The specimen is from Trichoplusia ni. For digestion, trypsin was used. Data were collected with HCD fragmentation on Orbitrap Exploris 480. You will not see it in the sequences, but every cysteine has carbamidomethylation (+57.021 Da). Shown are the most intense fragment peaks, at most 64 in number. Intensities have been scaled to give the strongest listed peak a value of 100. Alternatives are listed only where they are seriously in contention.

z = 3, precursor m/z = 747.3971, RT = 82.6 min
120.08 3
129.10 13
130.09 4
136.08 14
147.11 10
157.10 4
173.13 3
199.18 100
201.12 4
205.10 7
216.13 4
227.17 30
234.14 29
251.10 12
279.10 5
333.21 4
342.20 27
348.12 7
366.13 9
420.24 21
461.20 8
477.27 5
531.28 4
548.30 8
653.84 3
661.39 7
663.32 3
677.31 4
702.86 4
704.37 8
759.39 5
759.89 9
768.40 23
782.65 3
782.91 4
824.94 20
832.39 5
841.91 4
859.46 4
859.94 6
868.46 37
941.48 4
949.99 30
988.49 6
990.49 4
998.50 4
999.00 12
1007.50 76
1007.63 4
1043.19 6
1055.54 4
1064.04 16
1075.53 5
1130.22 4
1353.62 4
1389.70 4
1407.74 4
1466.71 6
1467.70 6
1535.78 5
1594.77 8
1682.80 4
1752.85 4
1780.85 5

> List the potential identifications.
  LLDYSIQTNRGGNFLQSVSK: 0.99

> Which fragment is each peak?
120.08 imm(F)
129.10 y1-H2O
130.09 y1-NH3
136.08 imm(Y)
147.11 y1
173.13 int SI-CO
199.18 a2
201.12 int SI
216.13 y2-H2O
227.17 b2
234.14 y2
251.10 int YS
279.10 int DY
333.21 y3
342.20 b3
348.12 int DYS-H2O
366.13 int DYS
420.24 y4
531.28 y5-NH3
548.30 y5
653.84 y12++
661.39 y6
704.37 y13++
759.39 y14-H2O++
759.89 y14-NH3++
768.40 y14++
824.94 y15++
859.46 y16-H2O++
859.94 y16-NH3++
868.46 y16++
941.48 y17-NH3++
949.99 y17++
998.50 y18-H2O++
1007.50 y18++
1064.04 y19++
1407.74 y13
1535.78 y14

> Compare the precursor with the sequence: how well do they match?
The mass error is +4.4 ppm, as the calculated m/z is 747.3938.

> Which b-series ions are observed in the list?
b2 and b3.